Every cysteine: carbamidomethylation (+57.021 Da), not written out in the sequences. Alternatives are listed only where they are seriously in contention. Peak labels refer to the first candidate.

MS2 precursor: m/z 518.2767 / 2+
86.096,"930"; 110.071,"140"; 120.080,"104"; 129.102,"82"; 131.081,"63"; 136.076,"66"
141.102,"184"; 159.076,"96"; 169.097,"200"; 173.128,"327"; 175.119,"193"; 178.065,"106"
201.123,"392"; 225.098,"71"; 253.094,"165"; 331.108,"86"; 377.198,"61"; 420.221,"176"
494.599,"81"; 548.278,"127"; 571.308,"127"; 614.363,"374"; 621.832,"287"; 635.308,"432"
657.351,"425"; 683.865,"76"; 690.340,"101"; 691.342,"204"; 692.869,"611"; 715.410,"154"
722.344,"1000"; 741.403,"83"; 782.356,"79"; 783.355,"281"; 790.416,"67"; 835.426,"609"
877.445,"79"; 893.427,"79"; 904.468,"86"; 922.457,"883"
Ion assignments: {"y(1)": 175.119, "y(4)": 420.221, "y(5)": 548.278, "y(6)": 635.308, "y(7)": 722.344, "y(8)": 835.426, "y(9)": 922.457, "b(2)": 201.123, "a(2)": 173.128, "int GT-CO": 131.081, "int GT": 159.076, "Imm-L/I": 86.096}
Putative IDs:
1. ISLSSQGTSR, probability 0.99
Calculated monoisotopic mass: 1034.5356 Da | Cleavages seen: 7 of 9 | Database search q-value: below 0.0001 | Protein match: SWI2/SNF2 Brahma-like putative (TGME49_278440, S8GAJ1) | Location: 2316-2325 | Protein's organism: Toxoplasma gondii | Precursor neutral mass: 1034.539 Da

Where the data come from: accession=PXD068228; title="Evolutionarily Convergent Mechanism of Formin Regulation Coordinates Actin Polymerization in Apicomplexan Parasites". Organism: Toxoplasma gondii ME49. Conditions of this sample: strain: ME49; extract: in-gel tryptic digest. Peptides were produced with trypsin as the protease. Acquired on Orbitrap Eclipse.